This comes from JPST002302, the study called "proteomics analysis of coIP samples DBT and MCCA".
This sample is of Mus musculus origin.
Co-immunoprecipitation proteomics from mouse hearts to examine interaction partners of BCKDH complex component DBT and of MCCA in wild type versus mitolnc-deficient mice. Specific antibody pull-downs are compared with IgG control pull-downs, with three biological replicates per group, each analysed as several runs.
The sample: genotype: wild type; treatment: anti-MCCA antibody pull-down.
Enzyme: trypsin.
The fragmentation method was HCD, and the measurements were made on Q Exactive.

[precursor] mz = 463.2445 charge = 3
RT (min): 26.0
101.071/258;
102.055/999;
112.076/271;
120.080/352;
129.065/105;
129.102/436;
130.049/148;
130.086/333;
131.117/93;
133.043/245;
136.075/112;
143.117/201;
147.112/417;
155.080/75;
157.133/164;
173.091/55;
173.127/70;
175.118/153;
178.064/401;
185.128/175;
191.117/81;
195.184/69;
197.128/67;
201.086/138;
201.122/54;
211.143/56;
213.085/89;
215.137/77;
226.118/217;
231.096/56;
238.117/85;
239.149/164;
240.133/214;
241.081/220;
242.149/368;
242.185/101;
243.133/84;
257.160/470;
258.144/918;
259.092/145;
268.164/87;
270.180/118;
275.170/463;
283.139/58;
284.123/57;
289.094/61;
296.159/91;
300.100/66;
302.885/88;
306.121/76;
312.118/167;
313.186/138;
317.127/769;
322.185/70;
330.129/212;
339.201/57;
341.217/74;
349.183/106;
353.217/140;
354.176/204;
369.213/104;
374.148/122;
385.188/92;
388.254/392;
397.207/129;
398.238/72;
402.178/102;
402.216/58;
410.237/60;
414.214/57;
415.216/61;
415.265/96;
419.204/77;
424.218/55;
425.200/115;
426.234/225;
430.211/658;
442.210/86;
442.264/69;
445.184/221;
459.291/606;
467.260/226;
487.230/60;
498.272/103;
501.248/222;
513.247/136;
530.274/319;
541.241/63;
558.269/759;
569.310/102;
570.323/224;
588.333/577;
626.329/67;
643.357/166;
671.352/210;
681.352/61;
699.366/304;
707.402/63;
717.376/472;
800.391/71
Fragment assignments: {"y1 +K": 147.112, "y2 +Q": 275.170, "y3 +L": 388.254, "y4 +A": 459.291, "y5 +E": 588.333, "y6 +E": 717.376, "b2 +(+27.99)-C(+57.02)K": 317.127, "b3 +L": 430.211, "b4 +A": 501.248, "b5 +G": 558.269, "b6 +L": 671.352, "b7 +E": 800.391, "y1-H2O": 129.102, "y1-NH3": 130.086, "y2-H2O": 257.160, "y2-NH3": 258.144, "y4-NH3": 442.264, "y5-H2O": 570.323, "y6-H2O": 699.366, "b2-NH3": 300.100, "b5-NH3": 541.241, "a3": 402.216, "a5": 530.274, "a6": 643.357, "LAG internal": 242.149, "EEA-H2O internal": 312.118, "ALQ internal": 313.186, "EEA internal": 330.129, "Q immonium": 101.071, "E immonium": 102.055, "C(cam) immonium": 133.043}
Best match: (+27.99)-C(+57.02)KLAGLEEALQK - uncertain, 50%; alternatively C(+57.02)K(+27.99)LAGLEEALQK - uncertain, 40%
These differ only in where the modification sits.
From protein: Keratin, type II cuticular Hb2 (Krt82, Q99M74); Residues: 378-389; Organism: Mus musculus; Measured neutral mass: 1386.712 Da